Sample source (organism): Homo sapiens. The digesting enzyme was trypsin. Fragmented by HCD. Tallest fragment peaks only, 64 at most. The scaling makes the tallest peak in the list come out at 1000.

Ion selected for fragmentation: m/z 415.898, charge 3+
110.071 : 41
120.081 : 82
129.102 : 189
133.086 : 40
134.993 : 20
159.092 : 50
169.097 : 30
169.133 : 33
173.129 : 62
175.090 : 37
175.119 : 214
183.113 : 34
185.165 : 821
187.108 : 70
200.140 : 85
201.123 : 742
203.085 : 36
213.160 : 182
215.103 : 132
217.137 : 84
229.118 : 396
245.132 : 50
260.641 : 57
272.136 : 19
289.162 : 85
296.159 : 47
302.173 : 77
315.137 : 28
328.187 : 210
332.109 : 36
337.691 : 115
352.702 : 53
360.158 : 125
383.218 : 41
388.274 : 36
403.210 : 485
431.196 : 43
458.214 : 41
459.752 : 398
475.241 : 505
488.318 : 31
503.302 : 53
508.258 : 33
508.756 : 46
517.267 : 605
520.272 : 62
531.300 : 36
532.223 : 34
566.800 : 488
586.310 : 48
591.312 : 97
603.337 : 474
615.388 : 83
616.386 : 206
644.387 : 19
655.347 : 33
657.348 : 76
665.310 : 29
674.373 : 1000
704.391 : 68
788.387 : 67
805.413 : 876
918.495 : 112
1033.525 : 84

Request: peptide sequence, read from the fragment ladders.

With a charge of 3+, the precursor at m/z 415.898 amounts to 1244.672 Da as a neutral molecule.

y series | from C-terminus | start H2O + H+ (19.018):
y1 175.119: +156.101 = R
y2 289.162: +114.043 = N
y3 475.241: +186.079 = W
y4 603.337: +128.096 = K
y5 674.373: +71.036 = A
y6 805.413: +131.040 = M
y7 918.495: +113.082 = L/I
y8 1033.525: +115.030 = D
From the last y ion up to MH+: 212.15 = a gap that could be L/I + V

b series, N-terminal end first, starting from the mass of a proton (1.007):
b2 213.160: +212.153 = a gap that could be L/I + V
b3 328.187: +115.027 = D

That gives [212.153]DLMAKWNR; these steps do not settle the rest. I and L are not distinguished.

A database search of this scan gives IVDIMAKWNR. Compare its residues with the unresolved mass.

IV accounts for the 212.153 gap (calc. 212.152).
Total: 1244.670 Da calculated, 1244.672 Da from the precursor.

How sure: firm, 99%
Fragment assignments: 674.37 is y5, 805.41 is y6, 185.17 is a2, 201.12 is internal DI-CO, 517.27 is y8^2, 475.24 is y3, 566.80 is y9^2, 403.21 is y6^2, 603.34 is y4, 459.75 is y7^2, 229.12 is internal DI, 175.12 is y1, 328.19 is b3, 213.16 is b2, 215.10 is internal VD, 360.16 is internal DIM, 337.69 is y5^2, 918.50 is y7, 200.14 is internal AK, 289.16 is y2, 217.14 is internal IM-CO, 1033.53 is y8, 302.17 is y4^2, 657.35 is y5-NH3, 187.11 is internal VD-CO, 788.39 is y6-NH3, 159.09 is imm(W), 245.13 is internal IM, 586.31 is y4-NH3, 508.76 is y8-NH3^2, 431.20 is internal DIMA, 458.21 is y3-NH3, 175.09 is internal MA-CO, 203.09 is internal MA, 508.26 is y8-H2O^2, 272.14 is y2-NH3